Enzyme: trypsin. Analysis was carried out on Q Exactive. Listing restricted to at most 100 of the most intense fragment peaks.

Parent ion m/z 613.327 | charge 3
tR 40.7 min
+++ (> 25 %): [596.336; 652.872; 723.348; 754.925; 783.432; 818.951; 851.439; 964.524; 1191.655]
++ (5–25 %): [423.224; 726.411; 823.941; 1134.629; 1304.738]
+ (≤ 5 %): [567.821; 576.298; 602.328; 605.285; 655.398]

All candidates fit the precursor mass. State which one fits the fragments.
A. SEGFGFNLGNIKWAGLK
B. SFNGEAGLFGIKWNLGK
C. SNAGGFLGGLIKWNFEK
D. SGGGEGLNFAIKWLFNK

C: SNAGGFLGGLIKWNFEK. Tally of matched b and y ions: 0 for A, 0 for B, 14 for C and 1 for D.

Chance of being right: 99%
Peaks accounted for: 1191.655 (y10) | 783.432 (y14++) | 652.872 (y11++) | 818.951 (y15++) | 754.925 (y13++) | 596.336 (y10++) | 851.439 (y6) | 723.348 (y5) | 964.524 (y7) | 1304.738 (y11) | 1134.629 (y9) | 726.411 (y12++) | 423.224 (y3) | 567.821 (y9++) | 576.298 (internal-KWNF)